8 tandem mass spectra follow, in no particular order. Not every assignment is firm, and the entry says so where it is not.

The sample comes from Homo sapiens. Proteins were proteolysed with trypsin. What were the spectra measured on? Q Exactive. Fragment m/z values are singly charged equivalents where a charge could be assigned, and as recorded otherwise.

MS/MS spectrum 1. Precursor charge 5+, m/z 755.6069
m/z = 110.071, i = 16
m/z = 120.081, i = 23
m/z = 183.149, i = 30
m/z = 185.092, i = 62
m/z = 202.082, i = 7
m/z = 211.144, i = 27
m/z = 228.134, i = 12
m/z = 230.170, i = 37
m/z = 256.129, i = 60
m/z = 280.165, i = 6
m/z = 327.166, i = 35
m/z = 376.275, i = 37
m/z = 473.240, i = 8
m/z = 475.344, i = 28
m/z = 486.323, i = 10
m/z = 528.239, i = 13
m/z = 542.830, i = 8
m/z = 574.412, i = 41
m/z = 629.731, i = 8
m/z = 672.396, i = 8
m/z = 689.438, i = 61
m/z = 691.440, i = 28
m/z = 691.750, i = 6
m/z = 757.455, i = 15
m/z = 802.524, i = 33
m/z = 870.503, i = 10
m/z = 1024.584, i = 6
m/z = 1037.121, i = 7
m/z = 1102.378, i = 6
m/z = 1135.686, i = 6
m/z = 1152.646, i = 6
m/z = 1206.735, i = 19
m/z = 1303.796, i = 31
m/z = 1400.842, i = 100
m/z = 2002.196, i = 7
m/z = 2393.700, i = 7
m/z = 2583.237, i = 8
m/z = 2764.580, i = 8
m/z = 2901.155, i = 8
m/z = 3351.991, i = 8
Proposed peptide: [Acetyl]-AAAANSGSSLPLFDC[Carbamidomethyl]PTWAGK[TMT6plex]PPPGLHLDVVK[TMT6plex]
How sure: strong
Ion assignments:
ion	m/z
y1 +K[TMT6plex]	376.275
y2 +V	475.344
y3 +V	574.412
y4 +D	689.438
y5 +L	802.524
y9	1206.735
y10 +P	1303.796
y11 +P	1400.842
y17+++	757.455
b2 +[Acetyl]-AA	185.092
b3 +A	256.129
b4 +A	327.166
b6 +NS	528.239
a3	228.134
int(LP-CO)	183.149
int(NS)	202.082
int(LP)	211.144
int(PLFD)	473.240
int(AGK[TMT6plex])	486.323
int(PTWAGK[TMT6plex])	870.503
imm(H)	110.071
imm(F)	120.081
intact tag	230.170

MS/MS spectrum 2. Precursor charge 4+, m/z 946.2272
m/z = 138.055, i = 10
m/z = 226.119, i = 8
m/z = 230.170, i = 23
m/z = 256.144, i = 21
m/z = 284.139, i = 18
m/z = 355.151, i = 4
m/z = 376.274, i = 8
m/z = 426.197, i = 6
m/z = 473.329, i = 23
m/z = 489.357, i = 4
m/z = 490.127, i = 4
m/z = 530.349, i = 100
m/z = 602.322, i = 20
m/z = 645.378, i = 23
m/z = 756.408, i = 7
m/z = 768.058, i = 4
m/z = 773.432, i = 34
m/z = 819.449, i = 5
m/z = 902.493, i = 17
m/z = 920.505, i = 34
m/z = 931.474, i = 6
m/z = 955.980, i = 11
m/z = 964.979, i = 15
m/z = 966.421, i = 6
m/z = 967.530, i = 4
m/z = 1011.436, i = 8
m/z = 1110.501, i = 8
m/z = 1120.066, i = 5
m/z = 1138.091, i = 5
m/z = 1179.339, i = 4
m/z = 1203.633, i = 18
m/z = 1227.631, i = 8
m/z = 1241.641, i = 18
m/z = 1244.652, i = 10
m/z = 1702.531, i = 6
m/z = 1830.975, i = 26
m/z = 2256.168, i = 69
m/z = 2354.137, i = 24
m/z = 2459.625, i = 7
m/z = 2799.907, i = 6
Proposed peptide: [TMT6plex]-SNS[Phospho]GLGGEVSGVMSK[TMT6plex]PNVDPQPWFQDGPK[TMT6plex]
How sure: weak
Other candidates: [TMT6plex]-S[Phospho]NSGLGGEVSGVMSK[TMT6plex]PNVDPQPWFQDGPK[TMT6plex] (very weak)
Ion assignments for the leading candidate:
ion	m/z
y1 +K[TMT6plex]	376.274
y2 +P	473.329
y3 +G	530.349
y4 +D	645.378
y5 +Q	773.432
y6 +F	920.505
y8 +PW	1203.633
y8++	602.322
b8	1011.436
b9 +V	1110.501
b15++	964.979
b18++ +PNV	1120.066
b19 +D	2354.137
y5-NH3	756.408
y6-H2O	902.493
b15-H3PO4	1830.975
b15-H2O++	955.980
b19-H3PO4	2256.168
int(PQ)	226.119
int(PW-CO)	256.144
int(PW)	284.139
int(PNVD)	426.197
intact tag	230.170

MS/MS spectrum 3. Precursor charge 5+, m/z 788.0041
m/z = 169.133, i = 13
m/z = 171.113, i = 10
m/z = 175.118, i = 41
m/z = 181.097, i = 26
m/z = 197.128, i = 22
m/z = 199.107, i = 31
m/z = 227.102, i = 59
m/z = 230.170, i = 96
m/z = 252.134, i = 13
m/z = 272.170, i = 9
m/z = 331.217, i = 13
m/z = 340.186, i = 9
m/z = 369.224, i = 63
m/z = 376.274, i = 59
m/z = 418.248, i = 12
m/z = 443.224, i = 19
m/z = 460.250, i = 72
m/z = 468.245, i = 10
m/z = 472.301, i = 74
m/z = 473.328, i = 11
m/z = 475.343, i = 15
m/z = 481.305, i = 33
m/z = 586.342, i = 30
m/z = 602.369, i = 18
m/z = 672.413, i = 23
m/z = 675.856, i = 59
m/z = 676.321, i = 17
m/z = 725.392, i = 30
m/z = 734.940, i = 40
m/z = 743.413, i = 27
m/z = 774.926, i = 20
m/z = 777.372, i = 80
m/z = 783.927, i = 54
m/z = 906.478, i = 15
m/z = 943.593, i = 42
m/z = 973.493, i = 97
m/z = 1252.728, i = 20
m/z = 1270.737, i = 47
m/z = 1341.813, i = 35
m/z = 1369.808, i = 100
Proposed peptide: [TMT6plex]-SSVK[TMT6plex]T[Phospho]PETVVPTAPELQASASTDQPVTSEPTSR
How sure: weak
Other candidates: [TMT6plex]-SS[Phospho]VK[TMT6plex]TPETVVPTAPELQASASTDQPVTSEPTSR (very weak); [TMT6plex]-S[Phospho]SVK[TMT6plex]TPETVVPTAPELQASASTDQPVTSEPTSR (very weak)
Ion assignments for the leading candidate:
ion	m/z
y1 +R	175.118
y4 +PTS	460.250
y6 +SE	676.321
y7 +T	777.372
y9 +PV	973.493
b10++	783.927
y4-NH3	443.224
b5-H3PO4	943.593
b5-H3PO4++	472.301
b8-H3PO4	1270.737
b8-H2O++	675.856
b9-H3PO4	1369.808
b9-H2O++	725.392
b10-H3PO4++	734.940
b10-H2O++	774.926
int(VP-CO)	169.133
int(PT-CO)	171.113
int(PT-H2O)	181.097
int(VP)	197.128
int(PT)	199.107
int(PE)	227.102
int(PEL)	340.186
int(PELQ)	468.245
intact tag	230.170

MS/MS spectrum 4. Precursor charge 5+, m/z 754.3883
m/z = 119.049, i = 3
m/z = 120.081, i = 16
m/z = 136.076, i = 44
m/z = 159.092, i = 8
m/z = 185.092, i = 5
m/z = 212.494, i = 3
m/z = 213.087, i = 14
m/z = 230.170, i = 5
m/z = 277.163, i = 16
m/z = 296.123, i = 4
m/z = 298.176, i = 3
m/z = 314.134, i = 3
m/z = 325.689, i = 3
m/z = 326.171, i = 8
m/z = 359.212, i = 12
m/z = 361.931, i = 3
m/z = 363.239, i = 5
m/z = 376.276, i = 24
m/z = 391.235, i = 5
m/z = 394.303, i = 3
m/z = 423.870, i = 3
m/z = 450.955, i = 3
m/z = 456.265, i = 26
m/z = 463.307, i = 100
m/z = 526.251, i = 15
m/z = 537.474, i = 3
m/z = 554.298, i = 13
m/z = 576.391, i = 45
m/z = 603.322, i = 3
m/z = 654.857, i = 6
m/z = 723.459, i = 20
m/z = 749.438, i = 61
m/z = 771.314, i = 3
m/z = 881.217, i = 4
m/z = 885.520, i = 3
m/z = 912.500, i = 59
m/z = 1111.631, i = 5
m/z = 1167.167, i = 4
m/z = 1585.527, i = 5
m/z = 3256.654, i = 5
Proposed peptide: [TMT6plex]-EPPPVYPDLAEVVGYQWSSPSEATESFLSK[TMT6plex]
How sure: strong
Ion assignments:
ion	m/z
y1 +K[TMT6plex]	376.276
y2 +S	463.307
y3 +L	576.391
y4 +F	723.459
b1 +[TMT6plex]-E	359.212
b2 +P	456.265
b5 +PPV	749.438
b6 +Y	912.500
int(SP)	185.092
int(PD)	213.087
int(PSE-H2O)	296.123
int(PSE)	314.134
int(PDL)	326.171
int(PPPV)	391.235
int(PDLAE)	526.251
int(PPPVY)	554.298
imm(F)	120.081
imm(Y)	136.076
imm(W)	159.092
intact tag	230.170

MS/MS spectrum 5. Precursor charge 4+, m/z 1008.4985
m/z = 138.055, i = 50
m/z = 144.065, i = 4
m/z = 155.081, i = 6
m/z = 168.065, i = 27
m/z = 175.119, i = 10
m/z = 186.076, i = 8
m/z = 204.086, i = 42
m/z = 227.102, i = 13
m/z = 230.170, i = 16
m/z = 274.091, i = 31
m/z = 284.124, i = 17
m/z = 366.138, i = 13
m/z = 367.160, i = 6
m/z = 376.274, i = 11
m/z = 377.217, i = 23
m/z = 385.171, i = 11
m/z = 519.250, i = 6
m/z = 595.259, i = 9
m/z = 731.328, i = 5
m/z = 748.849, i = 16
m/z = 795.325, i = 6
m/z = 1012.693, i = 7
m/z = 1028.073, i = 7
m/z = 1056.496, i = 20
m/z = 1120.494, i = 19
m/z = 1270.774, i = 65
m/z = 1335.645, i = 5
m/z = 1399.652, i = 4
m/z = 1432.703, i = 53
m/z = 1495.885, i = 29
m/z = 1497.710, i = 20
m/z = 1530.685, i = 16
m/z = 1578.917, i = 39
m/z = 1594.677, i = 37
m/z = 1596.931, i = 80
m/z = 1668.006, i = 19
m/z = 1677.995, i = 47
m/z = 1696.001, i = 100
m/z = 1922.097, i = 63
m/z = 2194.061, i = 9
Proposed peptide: [TMT6plex]-LQALK[TMT6plex]EEPQTVPEMPGETPPLS[Phospho]PIDM[Oxidation]ESQER
How sure: strong
Ion assignments:
ion	m/z
y1 +R	175.119
y4 +SQE	519.250
y6 +M[Oxidation]E	795.325
y9 +PID	1120.494
y13	1594.677
b5	1012.693
b7 +EE	1270.774
b9 +PQ	1495.885
b10 +T	1596.931
b11 +V	1696.001
b13 +PE	1922.097
y6-CH4SO	731.328
y9-CH4SO	1056.496
y10-H3PO4++	595.259
y12-H3PO4	1399.652
y13-CH4SO	1530.685
y13-H3PO4++	748.849
b10-H2O	1578.917
b11-H2O	1677.995
a11	1668.006
int(PG)	155.081
int(EP)	227.102
int(PGE)	284.124
int(PGET)	385.171
intact tag	230.170

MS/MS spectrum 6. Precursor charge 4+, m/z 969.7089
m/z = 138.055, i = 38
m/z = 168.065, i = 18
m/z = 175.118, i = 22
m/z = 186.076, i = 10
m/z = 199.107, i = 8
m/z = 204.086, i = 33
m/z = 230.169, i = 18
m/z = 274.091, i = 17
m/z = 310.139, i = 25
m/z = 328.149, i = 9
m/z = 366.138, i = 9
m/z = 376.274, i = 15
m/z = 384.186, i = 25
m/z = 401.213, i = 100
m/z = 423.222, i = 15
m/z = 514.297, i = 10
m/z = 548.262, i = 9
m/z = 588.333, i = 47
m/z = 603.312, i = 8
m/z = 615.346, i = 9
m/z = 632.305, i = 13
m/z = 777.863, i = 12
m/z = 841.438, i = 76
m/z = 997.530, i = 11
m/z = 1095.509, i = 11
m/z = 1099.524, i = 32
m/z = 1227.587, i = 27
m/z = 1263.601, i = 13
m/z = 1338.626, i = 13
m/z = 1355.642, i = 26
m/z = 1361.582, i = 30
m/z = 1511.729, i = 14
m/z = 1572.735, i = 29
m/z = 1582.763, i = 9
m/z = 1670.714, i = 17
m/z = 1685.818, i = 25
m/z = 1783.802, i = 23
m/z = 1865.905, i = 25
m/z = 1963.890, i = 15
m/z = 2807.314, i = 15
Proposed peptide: [TMT6plex]-AFAS[Phospho]PRSS[Phospho]PAPPDLPTPGSAAGVQQEEPETIPER
How sure: moderate
Other candidates: [TMT6plex]-AFAS[Phospho]PRS[Phospho]SPAPPDLPTPGSAAGVQQEEPETIPER (very weak)
Ion assignments for the leading candidate:
ion	m/z
y1 +R	175.118
y3 +PE	401.213
y4 +I	514.297
y5 +T	615.346
y7 +PE	841.438
y9 +EE	1099.524
y10 +Q	1227.587
y11 +Q	1355.642
y13 +GV	1511.729
y14 +A	1582.763
b10	1361.582
b13 +PPD	1670.714
b14 +L	1783.802
y3-NH3	384.186
b4-H3PO4	588.333
b8-H3PO4	1095.509
b8-H3PO4++	548.262
b10-H3PO4	1263.601
b10-H3PO4++	632.305
b13-H3PO4	1572.735
b14-H3PO4	1685.818
b16-H2O	1963.890
int(PT)	199.107
int(PPD)	310.139
int(PET)	328.149
int(PPDL)	423.222
intact tag	230.169

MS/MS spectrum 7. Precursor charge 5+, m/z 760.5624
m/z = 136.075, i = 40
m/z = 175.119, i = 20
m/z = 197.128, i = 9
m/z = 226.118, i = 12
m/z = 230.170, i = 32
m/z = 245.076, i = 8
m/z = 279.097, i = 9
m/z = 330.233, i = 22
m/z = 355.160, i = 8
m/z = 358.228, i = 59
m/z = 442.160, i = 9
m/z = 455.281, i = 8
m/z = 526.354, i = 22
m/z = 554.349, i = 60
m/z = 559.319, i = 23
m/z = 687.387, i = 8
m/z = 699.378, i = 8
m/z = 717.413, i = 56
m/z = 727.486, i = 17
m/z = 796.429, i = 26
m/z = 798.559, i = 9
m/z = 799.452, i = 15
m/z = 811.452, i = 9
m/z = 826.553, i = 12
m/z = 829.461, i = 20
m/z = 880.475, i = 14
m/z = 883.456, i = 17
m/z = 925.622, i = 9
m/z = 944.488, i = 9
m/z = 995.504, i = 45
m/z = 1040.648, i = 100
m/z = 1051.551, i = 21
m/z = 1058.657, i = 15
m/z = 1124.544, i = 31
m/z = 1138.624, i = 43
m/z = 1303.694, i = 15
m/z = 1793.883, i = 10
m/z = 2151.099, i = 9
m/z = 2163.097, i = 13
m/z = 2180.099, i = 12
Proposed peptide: [TMT6plex]-K[TMT6plex]AS[Phospho]VVDPSTESSPAPQEGSEQPASPAS[Phospho]PLSSR
How sure: strong
Ion assignments:
ion	m/z
y1 +R	175.119
y5	559.319
b6	1138.624
y7-H3PO4	699.378
y8-H3PO4	796.429
y9-H3PO4	883.456
y11-H3PO4	1051.551
b3-H3PO4	727.486
b4-H3PO4	826.553
b5-H3PO4	925.622
b6-H3PO4	1040.648
b17-H3PO4	2151.099
int(PQE)	355.160
intact tag	230.170

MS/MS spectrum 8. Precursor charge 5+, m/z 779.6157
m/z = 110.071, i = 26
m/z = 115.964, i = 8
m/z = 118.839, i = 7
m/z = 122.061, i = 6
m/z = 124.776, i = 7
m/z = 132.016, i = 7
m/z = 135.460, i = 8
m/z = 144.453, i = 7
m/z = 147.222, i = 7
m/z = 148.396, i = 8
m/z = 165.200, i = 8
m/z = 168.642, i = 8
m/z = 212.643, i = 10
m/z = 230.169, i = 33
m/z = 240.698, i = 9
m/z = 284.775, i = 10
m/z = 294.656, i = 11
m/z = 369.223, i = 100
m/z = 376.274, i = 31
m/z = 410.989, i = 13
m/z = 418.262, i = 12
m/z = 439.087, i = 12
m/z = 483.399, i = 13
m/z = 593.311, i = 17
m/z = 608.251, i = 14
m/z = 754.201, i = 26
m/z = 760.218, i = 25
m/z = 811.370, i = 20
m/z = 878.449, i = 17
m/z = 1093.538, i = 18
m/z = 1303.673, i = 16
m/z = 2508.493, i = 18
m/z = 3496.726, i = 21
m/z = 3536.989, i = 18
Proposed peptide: [TMT6plex]-VAS[Phospho]PLSPTSLTHTSRPPAALTPVPLSQGDLSHPPR
How sure: very weak
Other candidates: [TMT6plex]-VASPLS[Phospho]PTSLTHTSRPPAALTPVPLSQGDLSHPPR (very weak); [TMT6plex]-VASPLSPTSLTHTSRPPAALT[Phospho]PVPLSQGDLSHPPR (very weak)
Ion assignments for the leading candidate:
ion	m/z
y3 +PPR	369.223
y5 +SH	593.311
y8 +GDL	878.449
y10 +SQ	1093.538
y12 +PL	1303.673
imm(H)	110.071
intact tag	230.169